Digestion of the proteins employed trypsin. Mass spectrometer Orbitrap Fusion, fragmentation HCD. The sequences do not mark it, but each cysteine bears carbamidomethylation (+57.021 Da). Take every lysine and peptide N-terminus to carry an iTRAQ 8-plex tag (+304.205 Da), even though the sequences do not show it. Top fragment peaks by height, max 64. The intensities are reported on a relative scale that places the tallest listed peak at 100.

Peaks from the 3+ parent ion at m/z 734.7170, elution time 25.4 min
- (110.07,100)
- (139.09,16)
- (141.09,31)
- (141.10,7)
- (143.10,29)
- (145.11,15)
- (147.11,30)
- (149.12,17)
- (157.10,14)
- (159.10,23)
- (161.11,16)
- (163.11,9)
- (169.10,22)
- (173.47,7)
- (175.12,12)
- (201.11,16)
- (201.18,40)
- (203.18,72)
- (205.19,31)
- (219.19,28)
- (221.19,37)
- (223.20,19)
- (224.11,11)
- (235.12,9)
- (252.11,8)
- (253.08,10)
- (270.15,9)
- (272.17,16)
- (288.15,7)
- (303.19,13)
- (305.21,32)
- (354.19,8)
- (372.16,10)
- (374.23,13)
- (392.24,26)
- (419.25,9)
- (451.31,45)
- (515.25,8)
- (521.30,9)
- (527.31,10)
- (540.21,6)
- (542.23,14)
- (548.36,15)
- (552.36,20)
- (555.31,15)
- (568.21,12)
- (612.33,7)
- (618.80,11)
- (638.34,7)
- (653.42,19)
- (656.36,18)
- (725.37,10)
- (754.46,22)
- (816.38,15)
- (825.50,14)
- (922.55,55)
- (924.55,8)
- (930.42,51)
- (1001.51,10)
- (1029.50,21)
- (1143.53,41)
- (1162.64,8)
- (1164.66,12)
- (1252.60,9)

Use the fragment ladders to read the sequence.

Precursor m/z = 734.7170, charge = 3+, neutral mass = 2201.129 Da.

Series: y; read from: C-terminus; start: water plus a proton (19.018):
y1 451.31: +432.29 = K(+304.21)
y2 552.36: +101.05 = T
y3 653.42: +101.06 = T
y4 754.46: +101.04 = T
y5 825.50: +71.04 = A
y6 922.55: +97.05 = P
What is left from the last y ion to MH+: 1279.59 = residues not identified by this step

b ladder, starting at 1.007 for a proton, read from the N-terminus:
b1 392.24: +391.23 = S with the terminal +304.21
b2 555.31: +163.07 = Y
b3 656.36: +101.05 = T
b4 816.38: +160.02 = C(+57.02)
b5 930.42: +114.04 = N
b6 1029.50: +99.08 = V
b7 1143.53: +114.03 = N

b 1143.53 plus y 922.55 differs from the neutral mass plus two protons by 137.06 = H

This spectrum was matched to SYTCNVNHPATTTK, which has a computed mass of 2201.136 Da.

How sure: 0.99
Ion assignments: 110.07 H immonium, 270.15 int PAT, 392.24 b1, 451.31 y1, 521.30 y7-H2O²⁺, 527.31 a2, 552.36 y2, 555.31 b2, 638.34 b3-H2O, 653.42 y3, 656.36 b3, 754.46 y4, 816.38 b4, 825.50 y5, 922.55 y6, 930.42 b5, 1029.50 b6, 1143.53 b7